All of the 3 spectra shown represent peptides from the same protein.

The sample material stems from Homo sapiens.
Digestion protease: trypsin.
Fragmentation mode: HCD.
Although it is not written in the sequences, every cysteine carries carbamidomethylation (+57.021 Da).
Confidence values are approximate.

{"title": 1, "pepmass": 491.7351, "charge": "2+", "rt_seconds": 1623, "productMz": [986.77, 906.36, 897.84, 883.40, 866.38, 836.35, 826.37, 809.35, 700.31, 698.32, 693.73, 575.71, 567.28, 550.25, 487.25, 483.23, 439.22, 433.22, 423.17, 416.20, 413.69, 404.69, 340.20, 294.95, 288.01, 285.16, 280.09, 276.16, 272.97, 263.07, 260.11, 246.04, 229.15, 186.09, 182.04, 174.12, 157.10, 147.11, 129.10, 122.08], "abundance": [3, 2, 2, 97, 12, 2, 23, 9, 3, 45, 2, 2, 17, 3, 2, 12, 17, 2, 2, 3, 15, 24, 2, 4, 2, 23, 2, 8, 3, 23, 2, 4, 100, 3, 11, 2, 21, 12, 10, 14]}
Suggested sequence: VGQMQYEK - high, 99%
Identified fragments: 129.10: a2; 147.11: y1; 157.10: b2; 186.09: internal GQ; 260.11: internal QM; 276.16: y2; 285.16: b3; 404.69: y6-H2O^2; 413.69: y6^2; 416.20: b4; 423.17: internal MQY; 439.22: y3; 483.23: prec-NH3^2; 550.25: y4-NH3; 567.28: y4; 698.32: y5; 809.35: y6-NH3; 826.37: y6; 866.38: y7-NH3; 883.40: y7

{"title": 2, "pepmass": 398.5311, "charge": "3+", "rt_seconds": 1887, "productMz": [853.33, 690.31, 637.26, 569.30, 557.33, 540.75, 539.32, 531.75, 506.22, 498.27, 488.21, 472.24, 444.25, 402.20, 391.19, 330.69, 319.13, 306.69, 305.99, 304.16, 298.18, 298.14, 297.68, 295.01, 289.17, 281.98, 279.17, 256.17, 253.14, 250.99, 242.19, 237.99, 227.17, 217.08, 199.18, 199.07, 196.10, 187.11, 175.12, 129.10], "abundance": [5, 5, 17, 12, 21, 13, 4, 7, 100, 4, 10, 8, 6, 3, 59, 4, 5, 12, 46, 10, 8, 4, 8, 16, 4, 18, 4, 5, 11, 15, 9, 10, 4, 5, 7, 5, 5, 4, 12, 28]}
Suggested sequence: LKVSEMDSER - high, 99%
Identified fragments: 175.12: y1; 187.11: internal VS; 196.10: y3^2; 199.07: internal SE-H2O; 217.08: internal SE; 242.19: b2; 279.17: b5^2; 304.16: y2; 319.13: y5^2; 391.19: y3; 402.20: b7^2; 444.25: internal KVSE; 488.21: y4-H2O; 506.22: y4; 531.75: y9-H2O^2; 539.32: b5-H2O; 540.75: y9^2; 557.33: b5; 637.26: y5; 853.33: y7

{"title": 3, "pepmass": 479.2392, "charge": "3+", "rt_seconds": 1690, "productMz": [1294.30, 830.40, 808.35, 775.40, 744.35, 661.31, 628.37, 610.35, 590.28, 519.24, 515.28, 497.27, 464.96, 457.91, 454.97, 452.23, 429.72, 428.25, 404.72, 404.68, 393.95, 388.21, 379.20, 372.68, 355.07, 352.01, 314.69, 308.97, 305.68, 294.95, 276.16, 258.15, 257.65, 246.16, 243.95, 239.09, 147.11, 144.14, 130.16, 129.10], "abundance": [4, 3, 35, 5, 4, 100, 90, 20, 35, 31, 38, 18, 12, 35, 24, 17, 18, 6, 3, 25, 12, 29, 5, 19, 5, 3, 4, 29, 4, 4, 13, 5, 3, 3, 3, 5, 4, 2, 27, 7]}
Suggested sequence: KAVESLM(ox)AANEEK - high, 99%
Identified fragments: 129.10: y1-H2O; 147.11: y1; 258.15: b5^2; 276.16: y2; 305.68: b6-H2O^2; 314.69: b6^2; 372.68: y7-CH4SO^2; 379.20: b7-H2O^2; 388.21: b7^2; 404.68: y7^2; 428.25: b4; 457.91: prec-CH4SO^3; 497.27: b5-H2O; 515.28: b5; 519.24: y4; 590.28: y5; 610.35: b6-H2O; 628.37: b6; 661.31: y6; 744.35: y7-CH4SO; 775.40: b7; 808.35: y7

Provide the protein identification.
Liprin-beta-1 (PPFIBP1, Q86W92).

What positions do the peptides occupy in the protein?
LKVSEMDSER (212-221), VGQMQYEK (245-252), KAVESLMAANEEK (310-322).

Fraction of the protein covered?
3% coverage, from 31 of 1011 residues.